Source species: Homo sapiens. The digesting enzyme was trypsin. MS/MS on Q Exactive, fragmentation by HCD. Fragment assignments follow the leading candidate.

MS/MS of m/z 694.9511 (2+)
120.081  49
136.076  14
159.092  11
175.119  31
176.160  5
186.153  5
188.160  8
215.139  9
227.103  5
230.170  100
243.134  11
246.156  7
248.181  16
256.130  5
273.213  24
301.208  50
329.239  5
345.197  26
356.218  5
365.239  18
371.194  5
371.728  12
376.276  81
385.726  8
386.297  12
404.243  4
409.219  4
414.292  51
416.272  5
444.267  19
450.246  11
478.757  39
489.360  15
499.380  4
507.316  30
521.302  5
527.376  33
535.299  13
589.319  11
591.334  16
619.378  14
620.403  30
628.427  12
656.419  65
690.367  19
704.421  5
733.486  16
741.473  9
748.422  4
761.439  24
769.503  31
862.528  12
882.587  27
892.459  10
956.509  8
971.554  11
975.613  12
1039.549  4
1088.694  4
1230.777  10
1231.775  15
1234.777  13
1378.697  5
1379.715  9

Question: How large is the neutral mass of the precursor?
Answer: Subtract 1.00728 from the m/z and multiply the result by 2: 1387.888 Da.

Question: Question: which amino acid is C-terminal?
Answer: Lysine [K].

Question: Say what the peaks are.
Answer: y1 (376.276); y2 (507.316); y3 (620.403); y4 (733.486); y5 (862.528); y6 (975.613); y7 (1088.694); b1 (301.208); b2 (414.292); b3 (527.376); b4 (656.419); b5 (769.503); b6 (882.587); a1 (273.213); a2 (386.297); a3 (499.380); a4 (628.427); internal LE-CO (215.139); internal LE (243.134); internal LLE (356.218); intact tag (230.170)

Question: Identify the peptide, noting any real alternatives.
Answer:
* (tmt)-ALLEIIMK(tmt) [99%]

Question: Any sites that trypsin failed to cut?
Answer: Count: 0.